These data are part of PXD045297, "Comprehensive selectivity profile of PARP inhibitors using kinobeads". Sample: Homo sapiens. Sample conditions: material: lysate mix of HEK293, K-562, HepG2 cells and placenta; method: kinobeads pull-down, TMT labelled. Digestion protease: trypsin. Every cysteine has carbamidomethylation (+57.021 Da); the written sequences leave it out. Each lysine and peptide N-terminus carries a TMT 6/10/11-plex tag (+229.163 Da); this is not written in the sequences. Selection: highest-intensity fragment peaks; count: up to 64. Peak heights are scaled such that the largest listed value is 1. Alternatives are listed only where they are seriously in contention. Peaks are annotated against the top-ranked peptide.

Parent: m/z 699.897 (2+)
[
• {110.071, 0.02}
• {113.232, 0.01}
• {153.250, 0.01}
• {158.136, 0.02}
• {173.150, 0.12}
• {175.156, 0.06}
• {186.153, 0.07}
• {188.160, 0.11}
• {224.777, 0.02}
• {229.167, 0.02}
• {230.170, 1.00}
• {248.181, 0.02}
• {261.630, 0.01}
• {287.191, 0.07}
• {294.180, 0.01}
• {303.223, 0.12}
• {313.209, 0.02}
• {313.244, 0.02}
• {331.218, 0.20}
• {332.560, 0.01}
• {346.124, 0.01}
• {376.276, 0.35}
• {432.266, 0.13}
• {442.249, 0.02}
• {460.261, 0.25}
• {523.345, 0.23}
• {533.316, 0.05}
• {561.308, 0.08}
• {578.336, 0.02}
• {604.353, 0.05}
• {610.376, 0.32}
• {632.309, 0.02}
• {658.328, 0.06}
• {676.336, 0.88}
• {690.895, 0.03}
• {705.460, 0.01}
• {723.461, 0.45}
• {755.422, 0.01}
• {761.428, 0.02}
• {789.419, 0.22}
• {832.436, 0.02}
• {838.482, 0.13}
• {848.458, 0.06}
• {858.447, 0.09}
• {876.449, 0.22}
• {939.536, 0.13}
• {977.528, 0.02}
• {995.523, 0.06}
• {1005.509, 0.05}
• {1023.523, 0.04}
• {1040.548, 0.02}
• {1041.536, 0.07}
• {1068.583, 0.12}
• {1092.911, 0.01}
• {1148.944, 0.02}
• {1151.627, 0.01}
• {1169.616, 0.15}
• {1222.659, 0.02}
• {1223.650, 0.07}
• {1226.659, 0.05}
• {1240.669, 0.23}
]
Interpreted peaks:
y1 +K	376.276
y2 +F	523.345
y3 +S	610.376
y4 +L	723.461
y5 +D	838.482
y6 +T	939.536
y7 +E	1068.583
b1 +T	331.218
b2 +E	460.261
b3 +T	561.308
b4 +D	676.336
b5 +L	789.419
b6 +S	876.449
b7 +F	1023.523
b2-H2O	442.249
b4-H2O	658.328
b6-H2O	858.447
b7-H2O	1005.509
a1	303.223
a2	432.266
a3	533.316
a5	761.428
a6	848.458
a7	995.523
p-H2O^2	690.895
internal ETD	346.124
tag ion	230.170
Sequence: TETDLSFK
Confidence in the match: 0.99
Lower-ranked matches: none
Chemical formula: C57[13C]8H105N11[15N]2O20
Calculated mass: 1397.7808 Da
Cleavages seen: 7 of 7
Protein match: Proto-oncogene tyrosine-protein kinase Src (SRC, P12931)
Position in protein: 99-106
Organism: Homo sapiens